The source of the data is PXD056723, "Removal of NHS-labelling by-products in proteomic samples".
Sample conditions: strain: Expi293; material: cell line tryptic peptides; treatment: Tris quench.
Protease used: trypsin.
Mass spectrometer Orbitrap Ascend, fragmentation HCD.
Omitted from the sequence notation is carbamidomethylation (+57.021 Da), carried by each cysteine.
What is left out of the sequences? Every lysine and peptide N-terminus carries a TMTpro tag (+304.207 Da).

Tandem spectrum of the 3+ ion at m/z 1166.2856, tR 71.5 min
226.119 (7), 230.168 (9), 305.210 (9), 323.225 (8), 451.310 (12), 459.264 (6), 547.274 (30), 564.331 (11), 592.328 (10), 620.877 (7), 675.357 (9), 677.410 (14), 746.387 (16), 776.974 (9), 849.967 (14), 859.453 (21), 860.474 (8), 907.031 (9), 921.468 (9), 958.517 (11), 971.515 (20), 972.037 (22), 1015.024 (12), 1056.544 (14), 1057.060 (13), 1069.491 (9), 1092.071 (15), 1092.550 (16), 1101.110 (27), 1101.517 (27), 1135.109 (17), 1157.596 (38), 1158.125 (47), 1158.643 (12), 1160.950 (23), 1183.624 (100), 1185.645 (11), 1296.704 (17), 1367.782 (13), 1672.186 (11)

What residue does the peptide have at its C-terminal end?
That is arginine (R).

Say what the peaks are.
547.274 y5 | 859.453 y8 | 958.517 y9 | 1183.624 y11 | 1296.704 y12 | 564.331 b4++ | 620.877 b5++ | 677.410 b6++ | 849.967 b9++ | 971.515 b11++ | 1015.024 b12++ | 1157.596 b15++ | 1056.544 b13-H2O++ | 1092.071 b14-H2O++ | 1092.550 b14-NH3++ | 305.210 cleaved tag

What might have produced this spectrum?
1. KFQDLLSEENESTALPQVLAQPSTSR (0.99)

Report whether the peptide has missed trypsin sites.
Yes, 1: after K1.

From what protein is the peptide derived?
Serine/threonine-protein kinase Chk2 (CHEK2, O96017, Homo sapiens), residues 494 to 519.

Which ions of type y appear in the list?
y5, y8, y9, y11 and y12.